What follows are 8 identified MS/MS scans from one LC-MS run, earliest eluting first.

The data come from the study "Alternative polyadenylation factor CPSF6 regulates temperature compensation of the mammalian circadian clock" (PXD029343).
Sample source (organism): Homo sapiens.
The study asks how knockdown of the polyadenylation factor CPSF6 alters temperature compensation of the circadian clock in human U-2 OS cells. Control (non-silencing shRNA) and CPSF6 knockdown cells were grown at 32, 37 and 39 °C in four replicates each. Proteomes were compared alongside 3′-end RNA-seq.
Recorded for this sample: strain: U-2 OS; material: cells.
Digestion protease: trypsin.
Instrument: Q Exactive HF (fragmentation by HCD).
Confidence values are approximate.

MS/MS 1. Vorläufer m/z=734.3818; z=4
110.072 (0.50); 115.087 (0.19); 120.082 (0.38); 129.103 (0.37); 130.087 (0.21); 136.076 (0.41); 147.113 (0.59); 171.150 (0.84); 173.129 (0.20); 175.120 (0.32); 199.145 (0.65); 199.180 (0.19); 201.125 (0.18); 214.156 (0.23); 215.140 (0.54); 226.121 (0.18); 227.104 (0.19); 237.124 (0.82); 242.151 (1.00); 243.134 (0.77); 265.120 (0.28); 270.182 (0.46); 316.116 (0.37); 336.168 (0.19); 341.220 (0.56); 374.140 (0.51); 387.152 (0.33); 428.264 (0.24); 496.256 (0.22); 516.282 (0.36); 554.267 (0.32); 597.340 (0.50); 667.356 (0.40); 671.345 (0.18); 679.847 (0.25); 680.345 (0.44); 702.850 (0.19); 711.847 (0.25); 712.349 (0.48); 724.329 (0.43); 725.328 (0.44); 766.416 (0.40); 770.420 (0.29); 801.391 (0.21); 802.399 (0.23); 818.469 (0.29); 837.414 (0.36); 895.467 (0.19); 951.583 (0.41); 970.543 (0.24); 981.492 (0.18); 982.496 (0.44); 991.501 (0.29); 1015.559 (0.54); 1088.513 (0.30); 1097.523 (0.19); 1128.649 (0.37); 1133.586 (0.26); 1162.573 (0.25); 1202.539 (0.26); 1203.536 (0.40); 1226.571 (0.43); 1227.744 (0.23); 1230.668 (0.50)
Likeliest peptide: VVAAPQRPGTEPQPEM(+15.99)PDTVLQSETLK (0.90)
Theoretical neutral mass: 2933.4804 Da
From protein: Mitochondrial proton/calcium exchanger protein (LETM1, O95202)
Peaks accounted for: 129.103: y1-H2O, 130.087: y1-NH3, 147.113: y1, 171.150: a2, 199.145: b2, 242.151: int. VAA, 270.182: b3, 341.220: b4, 374.140: int. PEM(+15.99), 680.345: y12-H2O(2+), 802.399: y14(2+), 818.469: y7, 1230.668: y11
Another precursor seems to contribute: IEEDSEVLM(+15.99)M(+15.99)IK, charge 2, m/z 734.86; its peaks: 243.134: b2, 554.267: y4, 667.356: y5, 895.467: y7, 982.496: y8, 1097.523: y9, 1226.571: y10

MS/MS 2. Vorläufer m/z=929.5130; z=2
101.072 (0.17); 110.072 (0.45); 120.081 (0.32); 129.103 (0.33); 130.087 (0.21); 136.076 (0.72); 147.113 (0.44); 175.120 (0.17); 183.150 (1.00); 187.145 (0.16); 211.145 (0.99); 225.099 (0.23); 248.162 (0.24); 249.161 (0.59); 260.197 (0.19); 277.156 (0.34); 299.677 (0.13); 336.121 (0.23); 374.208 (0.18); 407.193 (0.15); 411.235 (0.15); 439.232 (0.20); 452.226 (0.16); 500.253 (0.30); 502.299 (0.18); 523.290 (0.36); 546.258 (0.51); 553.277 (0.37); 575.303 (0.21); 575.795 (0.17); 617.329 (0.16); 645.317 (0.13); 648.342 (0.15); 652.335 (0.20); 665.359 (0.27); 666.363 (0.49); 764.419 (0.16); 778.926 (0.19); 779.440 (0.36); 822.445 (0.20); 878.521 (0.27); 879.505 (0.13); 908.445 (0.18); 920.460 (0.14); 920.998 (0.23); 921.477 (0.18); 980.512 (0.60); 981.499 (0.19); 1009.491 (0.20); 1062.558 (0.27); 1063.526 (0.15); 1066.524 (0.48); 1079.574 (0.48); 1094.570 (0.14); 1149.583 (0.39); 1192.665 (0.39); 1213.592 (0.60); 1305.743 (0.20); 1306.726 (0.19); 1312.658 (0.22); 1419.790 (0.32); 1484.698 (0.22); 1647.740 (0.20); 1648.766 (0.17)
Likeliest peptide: TLSHNLLVSEVYNQLK (0.99)
Theoretical neutral mass: 1856.9996 Da
From protein: Cullin-4B (CUL4B, Q13620)
Peaks accounted for: 101.072: immonium Q, 110.072: immonium H, 129.103: y1-H2O, 130.087: y1-NH3, 136.076: immonium Y, 147.113: y1, 187.145: a2, 225.099: int. SH, 260.197: y2, 411.235: a4, 439.232: b4, 452.226: int. LSHN, 502.299: y4, 553.277: b5, 648.342: b6-H2O, 665.359: y5, 666.363: b6, 764.419: y6, 778.926: y13(2+), 779.440: b7, 822.445: y14(2+), 878.521: b8, 920.998: prec-NH3(2+), 980.512: y8, 1062.558: y9-NH3, 1079.574: y9, 1094.570: b10, 1192.665: y10, 1305.743: y11, 1419.790: y12

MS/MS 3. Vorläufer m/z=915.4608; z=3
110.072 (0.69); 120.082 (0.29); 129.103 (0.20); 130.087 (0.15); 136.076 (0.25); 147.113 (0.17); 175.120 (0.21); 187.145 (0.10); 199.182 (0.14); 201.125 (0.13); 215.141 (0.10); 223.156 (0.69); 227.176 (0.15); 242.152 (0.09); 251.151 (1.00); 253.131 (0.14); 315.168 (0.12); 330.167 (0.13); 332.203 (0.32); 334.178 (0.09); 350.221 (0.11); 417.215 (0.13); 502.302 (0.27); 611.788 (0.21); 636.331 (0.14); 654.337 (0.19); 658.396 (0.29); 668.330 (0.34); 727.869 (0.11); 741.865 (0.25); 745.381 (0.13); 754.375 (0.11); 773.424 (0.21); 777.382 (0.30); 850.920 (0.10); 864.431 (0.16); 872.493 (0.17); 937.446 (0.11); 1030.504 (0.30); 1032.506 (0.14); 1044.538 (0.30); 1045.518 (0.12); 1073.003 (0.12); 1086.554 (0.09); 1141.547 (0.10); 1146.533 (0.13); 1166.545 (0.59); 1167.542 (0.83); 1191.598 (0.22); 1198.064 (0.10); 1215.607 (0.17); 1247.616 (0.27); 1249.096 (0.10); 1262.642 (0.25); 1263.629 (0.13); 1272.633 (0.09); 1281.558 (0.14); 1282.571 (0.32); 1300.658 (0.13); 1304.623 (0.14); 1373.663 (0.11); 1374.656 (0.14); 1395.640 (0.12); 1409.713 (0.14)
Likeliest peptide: HLVGGERDPM(+15.99)NLFAFGDVDGVGINAK (0.99)
Theoretical neutral mass: 2743.3388 Da
From protein: NHL repeat-containing protein 2 (NHLRC2, Q8NBF2)
Peaks accounted for: 110.072: immonium H, 120.082: immonium F, 129.103: y1-H2O, 130.087: y1-NH3, 147.113: y1, 201.125: y2-NH3, 223.156: a2, 251.151: b2, 315.168: y3-NH3, 332.203: b3-H2O, 350.221: b3, 502.302: y5, 611.788: b11(2+), 658.396: y7, 668.330: b12(2+), 741.865: b13(2+), 773.424: y8, 777.382: b14(2+), 850.920: b15(2+), 864.431: b8, 872.493: y9, 1044.538: y11, 1141.547: b22-H2O(2+), 1191.598: y12, 1198.064: y23(2+), 1215.607: y24-CH4SO(2+), 1247.616: y24(2+), 1262.642: y13, 1409.713: y14

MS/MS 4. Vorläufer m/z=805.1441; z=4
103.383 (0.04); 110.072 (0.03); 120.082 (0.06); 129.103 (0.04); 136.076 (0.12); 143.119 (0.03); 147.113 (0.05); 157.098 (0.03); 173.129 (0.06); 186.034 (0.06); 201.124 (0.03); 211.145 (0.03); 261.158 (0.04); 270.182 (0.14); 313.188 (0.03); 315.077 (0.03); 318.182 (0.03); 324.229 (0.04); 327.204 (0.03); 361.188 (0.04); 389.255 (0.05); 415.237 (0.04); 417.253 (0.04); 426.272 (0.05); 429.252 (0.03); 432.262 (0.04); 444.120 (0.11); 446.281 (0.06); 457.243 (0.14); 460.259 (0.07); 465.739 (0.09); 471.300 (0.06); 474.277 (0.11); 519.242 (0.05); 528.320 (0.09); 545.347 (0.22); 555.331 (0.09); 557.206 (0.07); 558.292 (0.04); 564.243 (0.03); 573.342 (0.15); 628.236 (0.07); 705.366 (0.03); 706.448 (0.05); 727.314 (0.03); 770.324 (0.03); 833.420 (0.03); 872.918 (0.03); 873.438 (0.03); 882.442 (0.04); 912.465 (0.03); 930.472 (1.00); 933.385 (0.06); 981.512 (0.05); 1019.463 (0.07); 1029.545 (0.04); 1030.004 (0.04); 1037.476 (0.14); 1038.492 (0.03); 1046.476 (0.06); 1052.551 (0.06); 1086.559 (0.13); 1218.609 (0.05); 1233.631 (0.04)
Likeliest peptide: ANDHQGFYLLNSIIEHM(+15.99)PPESVDQYRK (0.90)
Theoretical neutral mass: 3216.5298 Da
From protein: Exportin-2 (CSE1L, P55060)
Peaks accounted for: 110.072: immonium H, 120.082: immonium F, 129.103: y1-H2O, 136.076: immonium Y, 147.113: y1, 770.324: b7, 872.918: y14(2+), 933.385: b8, 1030.004: y17(2+), 1046.476: b9, 1086.559: y18(2+), 1218.609: y10

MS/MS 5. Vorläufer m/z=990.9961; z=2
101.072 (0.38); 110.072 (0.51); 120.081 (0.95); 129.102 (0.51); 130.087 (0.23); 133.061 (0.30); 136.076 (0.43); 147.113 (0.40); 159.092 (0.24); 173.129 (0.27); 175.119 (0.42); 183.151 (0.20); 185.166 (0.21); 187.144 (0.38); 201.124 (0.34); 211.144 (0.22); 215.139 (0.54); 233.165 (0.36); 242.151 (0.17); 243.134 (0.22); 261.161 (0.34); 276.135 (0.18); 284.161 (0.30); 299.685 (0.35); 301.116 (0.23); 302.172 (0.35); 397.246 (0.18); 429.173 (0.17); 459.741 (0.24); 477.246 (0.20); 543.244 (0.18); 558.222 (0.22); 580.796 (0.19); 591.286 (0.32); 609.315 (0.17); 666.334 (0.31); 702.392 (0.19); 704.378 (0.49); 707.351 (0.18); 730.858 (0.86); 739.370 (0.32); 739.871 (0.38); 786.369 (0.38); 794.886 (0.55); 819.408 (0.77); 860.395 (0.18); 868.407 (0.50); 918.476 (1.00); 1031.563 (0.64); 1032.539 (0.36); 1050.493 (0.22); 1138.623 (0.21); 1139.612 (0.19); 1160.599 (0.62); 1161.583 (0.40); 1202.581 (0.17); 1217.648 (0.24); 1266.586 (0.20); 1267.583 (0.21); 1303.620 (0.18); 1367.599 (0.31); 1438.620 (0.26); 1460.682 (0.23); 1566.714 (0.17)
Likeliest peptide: TLSLQATSEDEVNM(+15.99)WIK (0.90)
Theoretical neutral mass: 1979.9510 Da
From protein: 1-phosphatidylinositol 4,5-bisphosphate phosphodiesterase gamma-1 (PLCG1, P19174)
Peaks accounted for: 101.072: immonium Q, 129.102: y1-H2O, 130.087: y1-NH3, 147.113: y1, 159.092: immonium W, 187.144: a2, 215.139: b2, 284.161: b3-H2O, 302.172: b3, 397.246: b4-H2O, 707.351: y5, 1050.493: y8, 1266.586: y10, 1267.583: y10 iso1, 1303.620: y11-CH4SO, 1367.599: y11, 1566.714: y13

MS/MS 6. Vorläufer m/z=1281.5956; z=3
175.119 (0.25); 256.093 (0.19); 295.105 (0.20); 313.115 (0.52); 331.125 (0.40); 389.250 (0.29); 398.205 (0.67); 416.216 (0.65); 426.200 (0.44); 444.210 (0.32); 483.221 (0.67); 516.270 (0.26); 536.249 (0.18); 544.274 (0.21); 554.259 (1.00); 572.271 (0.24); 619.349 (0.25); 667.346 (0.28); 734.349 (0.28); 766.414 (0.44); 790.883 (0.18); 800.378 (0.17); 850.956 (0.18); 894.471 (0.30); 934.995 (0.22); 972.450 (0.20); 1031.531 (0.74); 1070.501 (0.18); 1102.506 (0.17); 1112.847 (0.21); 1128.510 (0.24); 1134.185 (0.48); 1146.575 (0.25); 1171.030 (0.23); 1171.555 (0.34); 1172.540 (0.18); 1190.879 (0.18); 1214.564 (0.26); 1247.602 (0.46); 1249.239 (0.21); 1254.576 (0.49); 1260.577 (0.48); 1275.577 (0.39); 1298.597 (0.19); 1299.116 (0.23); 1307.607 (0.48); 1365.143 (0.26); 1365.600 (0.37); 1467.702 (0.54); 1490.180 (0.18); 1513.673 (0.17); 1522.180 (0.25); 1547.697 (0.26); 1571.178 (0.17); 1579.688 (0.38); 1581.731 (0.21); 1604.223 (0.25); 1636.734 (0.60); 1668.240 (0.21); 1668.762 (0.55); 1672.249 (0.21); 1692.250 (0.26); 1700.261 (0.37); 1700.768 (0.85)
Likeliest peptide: EGSGIGAIDSNLDWSHNFTNM(+15.99)LGYTDHQFTELTR (0.99)
Theoretical neutral mass: 3841.7278 Da
From protein: Citrate synthase, mitochondrial (CS, O75390)
Peaks accounted for: 175.119: y1, 256.093: b3-H2O, 313.115: b4-H2O, 331.125: b4, 389.250: y3, 416.216: a5, 426.200: b5-H2O, 444.210: b5, 483.221: b6-H2O, 516.270: y8(2+), 544.274: a7, 554.259: b7-H2O, 572.271: b7, 619.349: y5, 667.346: b8-H2O, 734.349: y12(2+), 766.414: y6, 790.883: y13(2+), 800.378: b9, 894.471: y7, 1031.531: y8, 1102.506: y18(2+), 1146.575: y9, 1171.030: y19(2+), 1214.564: y20(2+), 1247.602: y10, 1275.577: prec-H2O(3+), 1298.597: b24(2+), 1307.607: y21(2+), 1467.702: y12, 1490.180: y25-CH4SO(2+), 1513.673: y25-NH3(2+), 1522.180: y25(2+), 1547.697: y26-CH4SO(2+), 1571.178: y26-NH3(2+), 1579.688: y26(2+), 1700.261: y29(2+), 1700.768: y29(2+) iso1

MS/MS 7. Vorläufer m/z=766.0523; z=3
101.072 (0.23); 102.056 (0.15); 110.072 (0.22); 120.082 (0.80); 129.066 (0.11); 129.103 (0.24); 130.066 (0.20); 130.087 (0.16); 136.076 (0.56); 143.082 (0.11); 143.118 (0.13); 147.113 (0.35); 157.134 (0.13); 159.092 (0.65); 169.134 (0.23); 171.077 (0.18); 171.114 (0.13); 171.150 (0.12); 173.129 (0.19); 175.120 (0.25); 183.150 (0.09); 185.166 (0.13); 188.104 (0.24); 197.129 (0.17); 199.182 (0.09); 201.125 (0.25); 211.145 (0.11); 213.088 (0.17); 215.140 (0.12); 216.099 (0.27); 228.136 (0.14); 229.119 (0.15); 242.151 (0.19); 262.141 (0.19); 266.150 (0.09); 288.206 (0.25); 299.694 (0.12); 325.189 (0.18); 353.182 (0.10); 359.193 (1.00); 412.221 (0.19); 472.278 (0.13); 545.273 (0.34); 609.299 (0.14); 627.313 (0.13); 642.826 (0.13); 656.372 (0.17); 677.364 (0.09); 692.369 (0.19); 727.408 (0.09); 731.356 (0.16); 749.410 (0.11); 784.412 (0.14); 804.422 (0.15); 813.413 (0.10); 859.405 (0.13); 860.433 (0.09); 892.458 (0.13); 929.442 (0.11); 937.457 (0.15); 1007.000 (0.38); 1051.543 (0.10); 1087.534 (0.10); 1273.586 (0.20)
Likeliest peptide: NTPVQSPVSLGEDLQWWPDK (0.99)
Theoretical neutral mass: 2295.1172 Da
From protein: E3 ubiquitin-protein ligase UBR5 (UBR5, O95071)
Peaks accounted for: 101.072: immonium Q, 102.056: immonium E, 129.103: y1-H2O, 130.087: y1-NH3, 147.113: y1, 159.092: immonium W, 188.104: a2, 216.099: b2, 262.141: y2, 325.189: int. PVQ, 359.193: y3, 412.221: b4, 545.273: y4, 609.299: b6-H2O, 627.313: b6, 731.356: y5, 859.405: y6, 892.458: b9-H2O, 1087.534: y8, 1273.586: y10

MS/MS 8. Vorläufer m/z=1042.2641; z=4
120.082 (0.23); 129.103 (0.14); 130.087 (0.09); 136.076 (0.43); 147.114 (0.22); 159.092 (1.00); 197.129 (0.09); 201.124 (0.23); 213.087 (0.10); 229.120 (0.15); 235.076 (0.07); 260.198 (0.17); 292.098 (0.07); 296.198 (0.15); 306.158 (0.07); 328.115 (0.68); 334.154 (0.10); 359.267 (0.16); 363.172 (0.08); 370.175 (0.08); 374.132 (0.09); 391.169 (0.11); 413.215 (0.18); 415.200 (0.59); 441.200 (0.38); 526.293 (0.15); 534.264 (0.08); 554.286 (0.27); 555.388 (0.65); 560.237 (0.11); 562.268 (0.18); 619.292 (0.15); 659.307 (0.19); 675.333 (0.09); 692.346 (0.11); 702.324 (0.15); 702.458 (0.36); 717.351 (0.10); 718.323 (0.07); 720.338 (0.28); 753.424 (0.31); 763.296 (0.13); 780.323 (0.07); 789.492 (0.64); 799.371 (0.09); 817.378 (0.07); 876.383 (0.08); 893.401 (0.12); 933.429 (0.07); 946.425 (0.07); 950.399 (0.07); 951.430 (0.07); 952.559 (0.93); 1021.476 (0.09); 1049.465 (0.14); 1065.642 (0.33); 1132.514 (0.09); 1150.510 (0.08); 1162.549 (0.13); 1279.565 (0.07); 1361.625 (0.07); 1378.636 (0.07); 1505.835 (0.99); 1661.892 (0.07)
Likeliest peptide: DIWFGTPEGEFVSM(+15.99)GVISDGNSYGVPDDLLYSFPVVIK (0.99)
Theoretical neutral mass: 4164.9918 Da
From protein: Malate dehydrogenase, cytoplasmic (MDH1, P40925)
Peaks accounted for: 120.082: immonium F, 129.103: y1-H2O, 130.087: y1-NH3, 136.076: immonium Y, 147.114: y1, 159.092: immonium W, 197.129: int. VP, 201.124: a2, 213.087: int. PD, 229.120: b2, 235.076: int. SM(+15.99), 260.198: y2, 292.098: int. SM(+15.99)G, 296.198: int. PVV, 328.115: int. PDD, 334.154: int. WF, 359.267: y3, 374.132: int. SDGN, 391.169: int. VSM(+15.99)G, 415.200: b3, 441.200: int. PDDL, 554.286: int. PDDLL, 555.388: y5, 560.237: int. PEGEF, 562.268: b4, 619.292: b5, 659.307: int. PEGEFV, 692.346: a6, 702.324: b6-H2O, 702.458: y6, 717.351: int. PDDLLY, 720.338: b6, 753.424: y13(2+), 789.492: y7, 799.371: b7-H2O, 946.425: b8, 952.559: y8, 1065.642: y9, 1132.514: b10, 1279.565: b11, 1378.636: b12, 1505.835: y13